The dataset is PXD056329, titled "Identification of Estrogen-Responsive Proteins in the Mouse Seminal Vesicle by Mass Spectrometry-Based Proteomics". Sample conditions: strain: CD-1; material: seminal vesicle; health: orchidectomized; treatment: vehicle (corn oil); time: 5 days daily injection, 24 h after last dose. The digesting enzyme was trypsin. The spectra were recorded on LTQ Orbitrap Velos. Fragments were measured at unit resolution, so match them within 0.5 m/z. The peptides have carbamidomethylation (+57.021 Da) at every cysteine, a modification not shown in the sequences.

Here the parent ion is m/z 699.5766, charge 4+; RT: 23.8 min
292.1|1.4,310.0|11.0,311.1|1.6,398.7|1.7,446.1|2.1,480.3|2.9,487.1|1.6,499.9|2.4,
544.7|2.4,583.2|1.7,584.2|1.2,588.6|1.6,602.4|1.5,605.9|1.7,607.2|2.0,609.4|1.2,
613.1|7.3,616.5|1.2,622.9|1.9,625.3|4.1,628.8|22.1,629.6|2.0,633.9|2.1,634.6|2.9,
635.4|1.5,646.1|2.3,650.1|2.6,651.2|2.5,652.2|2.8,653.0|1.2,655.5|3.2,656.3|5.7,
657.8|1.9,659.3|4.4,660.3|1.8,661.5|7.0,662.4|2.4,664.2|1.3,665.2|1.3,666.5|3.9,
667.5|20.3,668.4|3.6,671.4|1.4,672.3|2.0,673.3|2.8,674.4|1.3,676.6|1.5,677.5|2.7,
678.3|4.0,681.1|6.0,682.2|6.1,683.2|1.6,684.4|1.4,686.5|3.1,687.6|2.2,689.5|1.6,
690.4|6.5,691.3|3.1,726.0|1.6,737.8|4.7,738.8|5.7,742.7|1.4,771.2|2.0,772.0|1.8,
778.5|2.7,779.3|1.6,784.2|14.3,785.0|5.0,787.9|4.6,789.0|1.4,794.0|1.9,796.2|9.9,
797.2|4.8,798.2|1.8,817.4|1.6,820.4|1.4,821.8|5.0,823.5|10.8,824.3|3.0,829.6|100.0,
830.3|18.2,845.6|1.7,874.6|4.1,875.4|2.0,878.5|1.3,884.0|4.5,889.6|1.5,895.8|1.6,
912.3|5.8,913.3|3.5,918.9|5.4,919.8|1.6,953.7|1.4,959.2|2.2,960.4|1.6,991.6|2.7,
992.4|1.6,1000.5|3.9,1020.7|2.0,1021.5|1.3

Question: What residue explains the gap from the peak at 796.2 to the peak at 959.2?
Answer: It works out to 163.0, which fits tyrosine (Y) (residue mass 163.1).

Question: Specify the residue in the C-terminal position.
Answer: It is lysine (K).

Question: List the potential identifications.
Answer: SSSALHITDCHLKGNSKYPNCDYK, 0.99

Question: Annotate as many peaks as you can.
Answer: 310.0 [y2 +YK], 796.2 [y6], 959.2 [y7 +Y], 628.8 [y15+++], 784.2 [y19+++], 446.1 [b5], 912.3 [b9], 918.9 [b17++], 667.5 [b18+++ +Y], 829.6 [b22+++], 681.1 [y5-H2O], 823.5 [b22-H2O+++], 913.3 [b9 M+1]

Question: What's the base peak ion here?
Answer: m/z 829.6 = b22+++; the first 22 residues (SSSALHITDCHLKGNSKYPNCD), charge 3+.

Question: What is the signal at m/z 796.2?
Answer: The peak at m/z 796.2 belongs to y6, i.e. the last 6 residues (PNCDYK), charge 1+.

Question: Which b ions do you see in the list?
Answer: b5, b9, b17, b18 and b22.